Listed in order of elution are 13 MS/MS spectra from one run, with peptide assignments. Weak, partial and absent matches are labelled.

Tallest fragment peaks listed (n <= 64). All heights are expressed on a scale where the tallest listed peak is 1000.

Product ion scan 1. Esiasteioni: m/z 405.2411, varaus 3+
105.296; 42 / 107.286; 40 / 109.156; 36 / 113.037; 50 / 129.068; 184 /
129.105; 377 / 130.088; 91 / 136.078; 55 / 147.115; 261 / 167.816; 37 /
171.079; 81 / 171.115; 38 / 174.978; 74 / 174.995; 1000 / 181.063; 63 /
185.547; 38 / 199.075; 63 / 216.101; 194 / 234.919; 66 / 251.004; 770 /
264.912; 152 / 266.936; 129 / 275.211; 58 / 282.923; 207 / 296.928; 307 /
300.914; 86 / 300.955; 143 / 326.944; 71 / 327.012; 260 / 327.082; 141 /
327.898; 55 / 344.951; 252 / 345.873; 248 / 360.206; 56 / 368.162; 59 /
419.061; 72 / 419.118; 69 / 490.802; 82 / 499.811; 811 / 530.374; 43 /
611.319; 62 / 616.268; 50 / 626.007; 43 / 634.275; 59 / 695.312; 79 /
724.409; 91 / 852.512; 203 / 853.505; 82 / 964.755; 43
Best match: unidentified
Neutral mass: 1212.701 Da

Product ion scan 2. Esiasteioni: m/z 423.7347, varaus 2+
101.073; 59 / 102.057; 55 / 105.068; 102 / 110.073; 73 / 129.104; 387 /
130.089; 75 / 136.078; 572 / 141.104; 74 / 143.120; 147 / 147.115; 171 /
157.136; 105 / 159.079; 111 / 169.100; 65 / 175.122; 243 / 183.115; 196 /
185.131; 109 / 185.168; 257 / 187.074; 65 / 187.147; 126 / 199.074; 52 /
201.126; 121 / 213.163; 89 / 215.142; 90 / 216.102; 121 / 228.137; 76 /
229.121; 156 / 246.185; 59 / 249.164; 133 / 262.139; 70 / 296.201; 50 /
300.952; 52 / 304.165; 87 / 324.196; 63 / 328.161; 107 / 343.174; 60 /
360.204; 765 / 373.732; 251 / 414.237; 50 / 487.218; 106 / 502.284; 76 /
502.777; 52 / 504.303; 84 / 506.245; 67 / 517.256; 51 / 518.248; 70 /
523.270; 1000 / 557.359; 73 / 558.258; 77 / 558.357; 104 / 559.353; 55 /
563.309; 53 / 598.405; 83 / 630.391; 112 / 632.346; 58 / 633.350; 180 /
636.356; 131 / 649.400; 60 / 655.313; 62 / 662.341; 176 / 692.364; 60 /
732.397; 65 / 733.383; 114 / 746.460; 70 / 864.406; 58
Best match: not identified
Neutral mass: 845.455 Da

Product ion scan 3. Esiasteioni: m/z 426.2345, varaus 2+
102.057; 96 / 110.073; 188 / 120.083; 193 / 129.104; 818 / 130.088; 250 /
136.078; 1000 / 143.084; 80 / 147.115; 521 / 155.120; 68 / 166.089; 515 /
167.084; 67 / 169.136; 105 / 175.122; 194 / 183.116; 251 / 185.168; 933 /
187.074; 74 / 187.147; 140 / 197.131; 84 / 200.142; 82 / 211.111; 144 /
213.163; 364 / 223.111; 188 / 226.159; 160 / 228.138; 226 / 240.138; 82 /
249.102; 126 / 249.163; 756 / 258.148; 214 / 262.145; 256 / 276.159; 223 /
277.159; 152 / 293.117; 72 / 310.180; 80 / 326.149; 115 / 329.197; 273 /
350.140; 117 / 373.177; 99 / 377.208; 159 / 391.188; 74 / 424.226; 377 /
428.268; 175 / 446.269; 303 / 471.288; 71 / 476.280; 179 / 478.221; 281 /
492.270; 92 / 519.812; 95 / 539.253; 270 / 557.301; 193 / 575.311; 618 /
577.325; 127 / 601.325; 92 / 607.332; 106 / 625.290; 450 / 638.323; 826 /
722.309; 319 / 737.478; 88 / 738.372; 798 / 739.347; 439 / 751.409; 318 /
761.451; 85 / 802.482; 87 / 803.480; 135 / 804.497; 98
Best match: IYEGLEK
Reliability: strong
Alternative assignments: none close
Modified residues: none
Monoisotopic mass: 850.4436 Da
Neutral mass: 850.454 Da
Residues whose order the peaks leave open: G4-L5
What each peak is: imm E = 102.057 | y1-H2O = 129.104 | y1-NH3 = 130.088 | imm Y = 136.078 | y1 = 147.115 | a2 = 249.163 | y2-H2O = 258.148 | y2 = 276.159 | b2 = 277.159 | internal-YEG = 350.140 | y4 = 446.269 | y5-H2O = 557.301 | y5 = 575.311 | y6 = 738.372

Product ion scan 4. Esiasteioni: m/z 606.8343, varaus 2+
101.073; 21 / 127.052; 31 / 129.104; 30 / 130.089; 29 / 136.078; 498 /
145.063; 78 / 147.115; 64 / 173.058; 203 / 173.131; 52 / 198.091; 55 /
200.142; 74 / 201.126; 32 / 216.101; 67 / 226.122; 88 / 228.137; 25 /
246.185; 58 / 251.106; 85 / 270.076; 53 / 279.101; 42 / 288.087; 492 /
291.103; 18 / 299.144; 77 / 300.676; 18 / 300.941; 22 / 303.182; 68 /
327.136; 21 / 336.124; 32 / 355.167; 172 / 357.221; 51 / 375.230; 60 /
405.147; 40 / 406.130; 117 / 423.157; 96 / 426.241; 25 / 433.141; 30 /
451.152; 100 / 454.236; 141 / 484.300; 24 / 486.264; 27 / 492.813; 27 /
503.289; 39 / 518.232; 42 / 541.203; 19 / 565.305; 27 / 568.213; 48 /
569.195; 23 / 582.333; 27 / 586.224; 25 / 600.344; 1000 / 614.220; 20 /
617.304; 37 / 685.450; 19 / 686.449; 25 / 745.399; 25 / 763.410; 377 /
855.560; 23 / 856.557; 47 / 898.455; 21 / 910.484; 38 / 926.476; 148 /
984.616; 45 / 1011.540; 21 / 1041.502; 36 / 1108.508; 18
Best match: none found
Neutral mass: 1211.654 Da

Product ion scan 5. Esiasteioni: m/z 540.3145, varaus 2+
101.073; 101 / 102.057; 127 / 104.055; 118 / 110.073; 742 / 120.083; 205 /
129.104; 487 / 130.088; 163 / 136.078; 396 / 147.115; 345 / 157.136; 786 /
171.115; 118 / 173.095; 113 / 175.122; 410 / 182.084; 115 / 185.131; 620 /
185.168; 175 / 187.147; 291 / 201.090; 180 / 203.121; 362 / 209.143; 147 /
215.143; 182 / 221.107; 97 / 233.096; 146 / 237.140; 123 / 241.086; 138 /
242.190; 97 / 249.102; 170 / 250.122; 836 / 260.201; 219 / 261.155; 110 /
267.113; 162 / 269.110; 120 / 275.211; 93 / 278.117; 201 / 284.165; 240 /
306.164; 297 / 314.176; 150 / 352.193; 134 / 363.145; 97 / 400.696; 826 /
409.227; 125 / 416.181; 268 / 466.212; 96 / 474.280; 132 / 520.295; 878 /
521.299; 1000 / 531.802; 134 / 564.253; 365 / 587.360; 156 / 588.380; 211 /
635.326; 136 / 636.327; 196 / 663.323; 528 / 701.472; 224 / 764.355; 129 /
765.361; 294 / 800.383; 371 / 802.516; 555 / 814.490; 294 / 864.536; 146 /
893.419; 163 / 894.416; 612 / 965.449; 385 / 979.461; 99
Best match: NYTLAELKK
Reliability: moderate
Alternative assignments: none close
Neutral mass: 1078.614 Da
What each peak is: imm E = 102.057 | y1-H2O = 129.104 | y1-NH3 = 130.088 | imm Y = 136.078 | y1 = 147.115 | a2 = 250.122 | y2 = 275.211 | b2 = 278.117 | p-NH3^2 = 531.802 | y5 = 588.380 | y6 = 701.472 | y7 = 802.516
Apparently also in the isolation window: LAEEDPTFR/2 at m/z 539.27, with y1 = 175.122 | b2 = 185.131 | b3 = 314.176 | y4 = 520.295 | y5 = 635.326 | y7 = 893.419

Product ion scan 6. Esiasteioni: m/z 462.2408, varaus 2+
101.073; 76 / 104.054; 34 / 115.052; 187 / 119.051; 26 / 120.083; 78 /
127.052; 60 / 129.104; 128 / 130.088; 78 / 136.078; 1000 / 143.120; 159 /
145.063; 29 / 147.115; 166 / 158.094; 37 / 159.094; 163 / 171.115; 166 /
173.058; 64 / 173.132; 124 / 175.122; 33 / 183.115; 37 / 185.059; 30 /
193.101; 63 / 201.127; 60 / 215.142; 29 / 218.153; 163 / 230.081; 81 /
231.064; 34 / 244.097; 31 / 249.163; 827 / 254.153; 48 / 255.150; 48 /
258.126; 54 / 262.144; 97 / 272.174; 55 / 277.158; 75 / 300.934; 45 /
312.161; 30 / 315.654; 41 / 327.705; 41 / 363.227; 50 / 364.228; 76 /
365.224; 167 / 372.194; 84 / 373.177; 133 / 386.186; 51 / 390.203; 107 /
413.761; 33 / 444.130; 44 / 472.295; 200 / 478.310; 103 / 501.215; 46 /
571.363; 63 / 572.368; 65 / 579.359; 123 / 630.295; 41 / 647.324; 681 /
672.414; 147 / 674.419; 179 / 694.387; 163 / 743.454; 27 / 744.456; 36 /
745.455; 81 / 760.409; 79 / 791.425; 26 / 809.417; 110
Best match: YIWAQDK
Reliability: strong
Alternative assignments: none close
Modified residues: none
Monoisotopic mass: 922.4549 Da
Neutral mass: 922.467 Da
Residues whose order the peaks leave open: W3-A4
What each peak is: imm Q = 101.073 | y1-H2O = 129.104 | y1-NH3 = 130.088 | imm Y = 136.078 | y1 = 147.115 | imm W = 159.094 | internal-QD = 244.097 | a2 = 249.163 | internal-WA = 258.126 | y2 = 262.144 | b2 = 277.158 | y5-NH3^2 = 315.654 | y3-H2O = 372.194 | y3-NH3 = 373.177 | internal-WAQ = 386.186 | y3 = 390.203 | internal-WAQD = 501.215 | y5-NH3 = 630.295 | y5 = 647.324 | y6 = 760.409
Apparently also in the isolation window: GGDDTLFAK/2 at m/z 462.23, with b2 = 115.052 | y2 = 218.153 | b3 = 230.081 | y3 = 365.224 | y4 = 478.310 | y5 = 579.359 | y6 = 694.387 | y7 = 809.417

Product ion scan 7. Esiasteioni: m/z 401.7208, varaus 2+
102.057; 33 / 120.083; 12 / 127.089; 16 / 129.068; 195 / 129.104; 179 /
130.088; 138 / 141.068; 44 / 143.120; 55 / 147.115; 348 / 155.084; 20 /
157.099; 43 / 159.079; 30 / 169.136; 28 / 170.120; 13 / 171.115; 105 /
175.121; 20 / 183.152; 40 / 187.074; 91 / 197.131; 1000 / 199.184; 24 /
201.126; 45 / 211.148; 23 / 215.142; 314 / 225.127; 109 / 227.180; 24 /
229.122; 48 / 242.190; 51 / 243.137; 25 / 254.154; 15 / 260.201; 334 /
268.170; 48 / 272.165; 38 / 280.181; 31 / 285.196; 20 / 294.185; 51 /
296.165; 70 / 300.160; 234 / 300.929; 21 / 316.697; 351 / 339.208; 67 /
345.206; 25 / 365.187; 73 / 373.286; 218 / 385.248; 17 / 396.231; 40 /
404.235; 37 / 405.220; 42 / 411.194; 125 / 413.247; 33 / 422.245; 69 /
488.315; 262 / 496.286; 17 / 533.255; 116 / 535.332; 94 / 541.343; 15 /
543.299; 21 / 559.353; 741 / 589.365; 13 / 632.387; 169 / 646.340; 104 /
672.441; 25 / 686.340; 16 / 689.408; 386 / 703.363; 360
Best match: unknown
Neutral mass: 801.427 Da

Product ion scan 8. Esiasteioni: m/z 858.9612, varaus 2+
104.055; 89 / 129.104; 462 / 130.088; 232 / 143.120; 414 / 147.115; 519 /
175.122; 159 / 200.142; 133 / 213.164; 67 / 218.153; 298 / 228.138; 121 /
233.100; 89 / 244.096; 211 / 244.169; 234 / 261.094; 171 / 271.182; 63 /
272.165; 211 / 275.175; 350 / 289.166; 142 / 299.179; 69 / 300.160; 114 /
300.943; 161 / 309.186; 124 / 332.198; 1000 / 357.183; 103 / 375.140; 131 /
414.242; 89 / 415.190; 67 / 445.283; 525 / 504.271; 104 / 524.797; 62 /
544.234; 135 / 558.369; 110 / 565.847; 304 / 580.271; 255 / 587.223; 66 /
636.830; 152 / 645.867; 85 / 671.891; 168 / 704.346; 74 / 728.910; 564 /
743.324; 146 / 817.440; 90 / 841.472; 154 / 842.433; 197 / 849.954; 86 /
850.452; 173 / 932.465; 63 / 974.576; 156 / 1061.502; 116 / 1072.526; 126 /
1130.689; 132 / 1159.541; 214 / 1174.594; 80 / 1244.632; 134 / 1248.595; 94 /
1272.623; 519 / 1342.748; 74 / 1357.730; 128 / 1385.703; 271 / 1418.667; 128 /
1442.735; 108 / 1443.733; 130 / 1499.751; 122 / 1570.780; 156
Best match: none found
Neutral mass: 1715.908 Da

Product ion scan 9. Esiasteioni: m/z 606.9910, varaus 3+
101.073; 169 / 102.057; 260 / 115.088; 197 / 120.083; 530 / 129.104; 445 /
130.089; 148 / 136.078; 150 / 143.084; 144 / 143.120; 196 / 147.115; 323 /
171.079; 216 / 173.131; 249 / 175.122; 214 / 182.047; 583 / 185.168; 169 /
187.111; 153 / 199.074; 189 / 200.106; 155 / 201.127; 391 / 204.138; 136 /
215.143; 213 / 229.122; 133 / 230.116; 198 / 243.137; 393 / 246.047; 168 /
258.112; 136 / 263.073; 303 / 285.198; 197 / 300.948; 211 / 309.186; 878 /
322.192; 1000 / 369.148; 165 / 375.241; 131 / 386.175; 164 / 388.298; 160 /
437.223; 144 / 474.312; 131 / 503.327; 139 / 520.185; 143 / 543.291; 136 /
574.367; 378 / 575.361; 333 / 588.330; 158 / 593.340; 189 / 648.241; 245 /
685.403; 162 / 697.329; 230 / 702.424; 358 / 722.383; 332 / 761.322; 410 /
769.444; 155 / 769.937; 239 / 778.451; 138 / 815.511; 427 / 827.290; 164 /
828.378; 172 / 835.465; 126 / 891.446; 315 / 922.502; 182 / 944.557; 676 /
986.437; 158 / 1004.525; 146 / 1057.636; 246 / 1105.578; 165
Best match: DM[Oxidation]QEQLIELQADLKK via the M+1 peak
Reliability: strong
Alternative assignments: none close
Modified residues: oxidation on M2
Monoisotopic mass: 1816.9241 Da
Neutral mass: 1817.951 Da (M+1 peak)
Residues whose order the peaks leave open: D1-M2, Q3-E4, L13-K14
What each peak is: imm Q = 101.073 | imm E = 102.057 | y1-H2O = 129.104 | y1-NH3 = 130.089 | y1 = 147.115 | b2-CH4SO = 199.074 | b2 = 263.073 | internal-QEQ = 386.175 | y3 = 388.298 | y4 = 503.327 | b4 = 520.185 | y5 = 574.367 | b5 = 648.241 | y6-NH3 = 685.403 | b6-CH4SO = 697.329 | y6 = 702.424 | b6 = 761.322 | y13-H2O^2 = 769.444 | y13-NH3^2 = 769.937 | y13^2 = 778.451 | y7 = 815.511 | y8 = 944.557 | b8-NH3 = 986.437 | y9 = 1057.636

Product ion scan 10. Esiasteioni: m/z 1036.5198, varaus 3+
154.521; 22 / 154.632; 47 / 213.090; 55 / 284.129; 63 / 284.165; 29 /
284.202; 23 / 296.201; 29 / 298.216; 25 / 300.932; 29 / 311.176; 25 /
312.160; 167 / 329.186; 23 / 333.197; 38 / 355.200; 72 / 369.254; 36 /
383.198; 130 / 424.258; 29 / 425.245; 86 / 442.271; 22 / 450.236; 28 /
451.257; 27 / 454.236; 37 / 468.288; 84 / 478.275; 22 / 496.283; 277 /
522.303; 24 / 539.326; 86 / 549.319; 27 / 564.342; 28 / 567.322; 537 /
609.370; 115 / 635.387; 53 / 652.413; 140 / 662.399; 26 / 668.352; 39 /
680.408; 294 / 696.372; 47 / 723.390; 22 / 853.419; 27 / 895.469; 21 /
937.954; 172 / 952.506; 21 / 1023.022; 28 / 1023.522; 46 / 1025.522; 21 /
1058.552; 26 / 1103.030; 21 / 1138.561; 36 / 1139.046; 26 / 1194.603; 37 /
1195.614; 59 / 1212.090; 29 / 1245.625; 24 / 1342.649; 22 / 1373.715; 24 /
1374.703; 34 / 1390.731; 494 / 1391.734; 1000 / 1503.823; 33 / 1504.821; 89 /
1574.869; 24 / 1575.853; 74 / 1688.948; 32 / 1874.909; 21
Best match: no peptide assigned
Neutral mass: 3106.538 Da

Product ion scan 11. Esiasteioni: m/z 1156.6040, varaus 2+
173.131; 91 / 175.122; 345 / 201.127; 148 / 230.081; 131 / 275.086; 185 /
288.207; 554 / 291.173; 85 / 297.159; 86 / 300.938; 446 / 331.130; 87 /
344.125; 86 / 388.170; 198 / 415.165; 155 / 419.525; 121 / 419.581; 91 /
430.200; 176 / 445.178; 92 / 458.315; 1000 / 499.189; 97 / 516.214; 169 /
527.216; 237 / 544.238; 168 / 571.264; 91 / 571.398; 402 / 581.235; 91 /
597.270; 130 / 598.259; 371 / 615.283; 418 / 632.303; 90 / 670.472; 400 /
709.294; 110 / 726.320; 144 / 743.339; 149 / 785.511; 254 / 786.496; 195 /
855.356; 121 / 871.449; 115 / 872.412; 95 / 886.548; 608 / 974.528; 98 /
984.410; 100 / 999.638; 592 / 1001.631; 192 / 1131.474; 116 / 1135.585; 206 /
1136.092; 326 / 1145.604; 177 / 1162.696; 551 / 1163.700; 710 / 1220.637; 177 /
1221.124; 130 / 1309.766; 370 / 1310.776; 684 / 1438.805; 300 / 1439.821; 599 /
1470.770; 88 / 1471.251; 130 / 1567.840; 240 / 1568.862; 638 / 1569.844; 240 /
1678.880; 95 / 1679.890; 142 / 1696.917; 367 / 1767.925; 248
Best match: unidentified
Neutral mass: 2311.193 Da

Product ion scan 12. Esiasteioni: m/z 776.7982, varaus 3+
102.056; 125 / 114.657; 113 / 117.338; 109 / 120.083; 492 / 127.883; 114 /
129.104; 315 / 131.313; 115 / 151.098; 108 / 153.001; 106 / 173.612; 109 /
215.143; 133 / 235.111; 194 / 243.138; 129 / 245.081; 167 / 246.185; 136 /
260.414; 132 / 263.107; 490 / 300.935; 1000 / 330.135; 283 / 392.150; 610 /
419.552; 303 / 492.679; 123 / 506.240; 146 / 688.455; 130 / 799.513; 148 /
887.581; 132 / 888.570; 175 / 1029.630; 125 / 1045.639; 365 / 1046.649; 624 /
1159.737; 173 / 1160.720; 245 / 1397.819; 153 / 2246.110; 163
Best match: no peptide assigned
Neutral mass: 2327.373 Da

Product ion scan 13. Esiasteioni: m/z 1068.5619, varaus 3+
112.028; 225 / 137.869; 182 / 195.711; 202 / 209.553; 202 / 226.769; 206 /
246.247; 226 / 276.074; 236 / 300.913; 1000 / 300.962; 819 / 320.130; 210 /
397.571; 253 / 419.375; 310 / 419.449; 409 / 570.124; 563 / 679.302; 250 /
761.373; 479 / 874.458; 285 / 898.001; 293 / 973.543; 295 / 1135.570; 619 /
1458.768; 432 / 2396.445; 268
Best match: unidentified
Neutral mass: 3202.664 Da

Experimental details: Sample conditions: material: bacterial cells; medium: meat simulation medium; time: exponential growth phase. Proteins were proteolysed with trypsin. Instrument used: Q Exactive HF-X. Fragmentation used: HCD.